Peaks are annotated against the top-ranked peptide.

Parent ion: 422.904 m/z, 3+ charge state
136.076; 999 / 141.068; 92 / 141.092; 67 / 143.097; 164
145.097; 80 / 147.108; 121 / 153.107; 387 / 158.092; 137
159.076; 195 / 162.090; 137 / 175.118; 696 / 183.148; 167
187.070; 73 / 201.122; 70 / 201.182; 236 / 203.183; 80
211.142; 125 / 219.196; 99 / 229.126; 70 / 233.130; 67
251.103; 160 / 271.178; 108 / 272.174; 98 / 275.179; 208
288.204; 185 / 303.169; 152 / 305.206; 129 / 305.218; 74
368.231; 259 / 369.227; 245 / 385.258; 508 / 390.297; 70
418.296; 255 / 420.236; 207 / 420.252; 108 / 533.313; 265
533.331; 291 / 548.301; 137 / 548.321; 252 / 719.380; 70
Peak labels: y1 175.118; y2 288.204; y3 385.258; y4 548.321; b1 418.296; b2 533.331; b4 719.380; y1-NH3 158.092; y2-NH3 271.178; y3-NH3 368.231; a1 390.297; internal DA-CO 159.076; internal DA 187.070; Imm-Y 136.076
Possible peptides: {"(itraq8)-LDADYPLR": "very strong, 99%"}
Molecular formula: C50[13C]7H91N14[15N]O17
Backbone bonds with an ion: 6 of 7
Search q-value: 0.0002
Protein match: Density-regulated protein (CZIB, A0ABI7YPF8)
Location: 90-97
Protein's organism: Felis catus
Precursor neutral mass: 1265.690 Da
Residues the ladder does not order: A3-D4

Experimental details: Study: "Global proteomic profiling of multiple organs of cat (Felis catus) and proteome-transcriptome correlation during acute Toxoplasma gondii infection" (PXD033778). Sampled organism(s): Felis catus. Sample conditions: time: 7 days post-infection. The proteins had been digested by trypsin. MS instrument: TripleTOF 5600.